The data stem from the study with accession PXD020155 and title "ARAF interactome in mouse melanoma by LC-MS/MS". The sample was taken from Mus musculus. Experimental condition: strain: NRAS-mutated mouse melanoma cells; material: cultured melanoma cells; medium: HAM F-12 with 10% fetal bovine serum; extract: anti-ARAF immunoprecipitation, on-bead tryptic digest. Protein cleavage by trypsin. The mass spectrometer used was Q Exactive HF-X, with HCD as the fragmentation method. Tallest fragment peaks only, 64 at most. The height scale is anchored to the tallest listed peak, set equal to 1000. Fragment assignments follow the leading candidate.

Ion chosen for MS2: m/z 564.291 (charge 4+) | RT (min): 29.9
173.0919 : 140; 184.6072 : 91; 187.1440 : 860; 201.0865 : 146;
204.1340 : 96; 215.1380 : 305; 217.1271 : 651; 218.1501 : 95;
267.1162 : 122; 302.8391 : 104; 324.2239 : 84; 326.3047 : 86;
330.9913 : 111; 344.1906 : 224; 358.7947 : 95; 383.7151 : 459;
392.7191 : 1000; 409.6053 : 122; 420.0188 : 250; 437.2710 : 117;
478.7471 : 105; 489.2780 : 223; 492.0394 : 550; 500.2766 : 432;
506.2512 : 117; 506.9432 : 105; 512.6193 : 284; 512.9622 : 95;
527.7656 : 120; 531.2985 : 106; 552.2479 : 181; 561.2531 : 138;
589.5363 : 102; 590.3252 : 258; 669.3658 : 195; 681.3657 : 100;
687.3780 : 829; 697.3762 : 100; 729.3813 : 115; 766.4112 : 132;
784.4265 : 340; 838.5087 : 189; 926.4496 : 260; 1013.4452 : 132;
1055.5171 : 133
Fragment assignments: 173.0919 [internal EA-CO]; 187.1440 [a2]; 201.0865 [internal EA]; 215.1380 [b2]; 344.1906 [y7^2]; 383.7151 [y8-H2O^2]; 392.7191 [y8^2]; 489.2780 [y5]; 590.3252 [y6]; 669.3658 [y7-H2O]; 687.3780 [y7]; 784.4265 [y8]
Call: TLSSPSNRPSGEASVPPTSAVGR
Conf.: 0.60
Runners-up: none found